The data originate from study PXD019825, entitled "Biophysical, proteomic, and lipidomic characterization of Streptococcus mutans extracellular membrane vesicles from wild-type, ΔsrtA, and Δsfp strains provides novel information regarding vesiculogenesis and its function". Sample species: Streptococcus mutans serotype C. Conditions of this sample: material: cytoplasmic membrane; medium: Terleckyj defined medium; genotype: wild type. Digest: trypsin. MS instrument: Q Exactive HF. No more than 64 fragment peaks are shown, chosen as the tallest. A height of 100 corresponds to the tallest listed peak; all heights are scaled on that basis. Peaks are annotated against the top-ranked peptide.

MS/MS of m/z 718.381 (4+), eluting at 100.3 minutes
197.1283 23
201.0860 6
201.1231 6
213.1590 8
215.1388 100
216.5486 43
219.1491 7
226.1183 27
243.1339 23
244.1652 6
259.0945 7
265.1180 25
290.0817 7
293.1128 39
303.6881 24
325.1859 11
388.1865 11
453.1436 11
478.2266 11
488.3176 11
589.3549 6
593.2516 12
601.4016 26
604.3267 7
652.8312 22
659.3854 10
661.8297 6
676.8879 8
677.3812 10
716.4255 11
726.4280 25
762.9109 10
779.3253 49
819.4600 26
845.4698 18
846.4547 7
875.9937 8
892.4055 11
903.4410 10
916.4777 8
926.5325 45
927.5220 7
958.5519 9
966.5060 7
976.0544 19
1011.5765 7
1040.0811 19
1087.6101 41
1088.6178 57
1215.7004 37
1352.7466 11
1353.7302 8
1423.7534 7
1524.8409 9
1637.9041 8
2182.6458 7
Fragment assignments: 488.3176 [y4] | 601.4016 [y5] | 716.4255 [y6] | 845.4698 [y7] | 958.5519 [y8] | 1087.6101 [y9] | 1215.7004 [y10] | 1352.7466 [y11] | 676.8879 [y11^2] | 1524.8409 [y13] | 762.9109 [y13^2] | 1637.9041 [y14] | 819.4600 [y14^2] | 875.9937 [y15^2] | 926.5325 [y16^2] | 976.0544 [y17^2] | 1011.5765 [y18^2] | 1040.0811 [y19^2] | 1088.6178 [y20^2] | 243.1339 [b2] | 388.1865 [b3-H2O] | 215.1388 [a2] | 201.1231 [int VT] | 213.1590 [int LV] | 226.1183 [int PGA] | 265.1180 [int YE-CO] | 290.0817 [int EC[+57.0215]] | 293.1128 [int YE] | 325.1859 [int PGAV] | 453.1436 [int YEC[+57.0215]]
Candidates, best first:
* EIYEC[+57.0215]PGAVTLLTAHKEIEDITLVR 99%
Elemental formula: C127H208N32O41S; Theoretical neutral mass: 2869.4895 Da; Intensity explained: 65%; Bonds covered: 17 of 24; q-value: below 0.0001; Source protein: Argininosuccinate synthase (argG, Q8CWZ0); Location: 268-292; Taxon: Streptococcus mutans; Order not shown by the fragments: E1-I2, Y3-C5, T13-A14, T22-R25